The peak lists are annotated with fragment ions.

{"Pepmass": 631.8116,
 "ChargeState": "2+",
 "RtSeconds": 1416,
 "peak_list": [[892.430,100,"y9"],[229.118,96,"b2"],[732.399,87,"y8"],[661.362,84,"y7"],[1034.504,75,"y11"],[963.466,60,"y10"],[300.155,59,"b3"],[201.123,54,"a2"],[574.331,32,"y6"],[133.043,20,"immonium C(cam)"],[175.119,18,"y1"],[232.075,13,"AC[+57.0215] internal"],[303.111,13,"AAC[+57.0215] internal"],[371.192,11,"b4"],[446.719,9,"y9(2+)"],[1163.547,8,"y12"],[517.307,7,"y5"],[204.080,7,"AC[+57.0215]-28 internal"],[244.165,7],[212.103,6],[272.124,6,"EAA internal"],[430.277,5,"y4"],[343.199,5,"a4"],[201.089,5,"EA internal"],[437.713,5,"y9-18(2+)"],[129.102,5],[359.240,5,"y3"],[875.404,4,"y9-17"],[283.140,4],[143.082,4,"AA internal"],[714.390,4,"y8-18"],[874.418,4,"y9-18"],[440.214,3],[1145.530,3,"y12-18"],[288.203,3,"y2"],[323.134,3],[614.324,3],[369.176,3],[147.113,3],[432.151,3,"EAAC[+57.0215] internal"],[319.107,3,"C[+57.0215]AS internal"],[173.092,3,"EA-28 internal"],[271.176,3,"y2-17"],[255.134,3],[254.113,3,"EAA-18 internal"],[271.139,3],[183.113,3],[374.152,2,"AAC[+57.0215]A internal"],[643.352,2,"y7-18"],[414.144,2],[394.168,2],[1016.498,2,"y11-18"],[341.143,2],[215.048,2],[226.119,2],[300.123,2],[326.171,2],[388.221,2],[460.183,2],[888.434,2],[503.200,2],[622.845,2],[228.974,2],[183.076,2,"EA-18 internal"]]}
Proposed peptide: VEAAC[+57.0215]ASGSAALR
How sure: confident, 99%
Lower-ranked matches: n/a
PTMs: carbamidomethylation on C5
Formula: C50H87N17O19S
Monoisotopic mass: 1261.6085 Da
Error: +0.1 ppm
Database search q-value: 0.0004

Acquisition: Experimental condition: organism: Metallosphaera javensis and Candidatus Micrarchaeota ARM-1; material: whole cells; treatment: co-culture with symbiont ARM-1. Digestion of the proteins employed trypsin. How were the spectra acquired? On Orbitrap Exploris 480, using HCD.